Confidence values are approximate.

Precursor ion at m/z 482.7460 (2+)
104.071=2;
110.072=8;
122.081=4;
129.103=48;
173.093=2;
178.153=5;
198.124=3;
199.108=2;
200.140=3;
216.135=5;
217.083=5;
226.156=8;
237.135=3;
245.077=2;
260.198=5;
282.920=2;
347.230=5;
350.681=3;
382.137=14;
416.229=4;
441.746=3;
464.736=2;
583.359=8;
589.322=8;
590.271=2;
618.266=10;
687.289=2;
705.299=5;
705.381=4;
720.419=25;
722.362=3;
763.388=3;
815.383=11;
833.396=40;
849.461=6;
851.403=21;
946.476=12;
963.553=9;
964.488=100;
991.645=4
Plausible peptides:
1. DEHVHSKL [99%]
Mods: none
Chemical formula: C41H65N13O14
Precursor error: +0.1 ppm
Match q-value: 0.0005
From protein: Centrosomal protein of 170 kDa (CEP170, Q5SW79)
Location: 1061-1068
Protein's organism: Homo sapiens
Observed mass: 963.477 Da
Residues whose order the peaks leave open: V4-H5
Peak labels: 110.072 [Imm-H]; 217.083 [a2]; 245.077 [b2]; 260.198 [y2]; 347.230 [y3]; 382.137 [b3]; 416.229 [y7-H2O²⁺]; 583.359 [y5]; 590.271 [a5]; 618.266 [b5]; 687.289 [b6-H2O]; 705.299 [b6]; 720.419 [y6]; 815.383 [b7-H2O]; 833.396 [b7]; 849.461 [y7]; 964.488 [p]

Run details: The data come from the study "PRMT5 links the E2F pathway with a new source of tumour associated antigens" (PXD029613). The specimen is from Homo sapiens. Recorded for this sample: strain: HCT116; material: colon cancer cells. Was there a digestion step? No, the peptides were measured without protease treatment. Instrument | Orbitrap Fusion Lumos.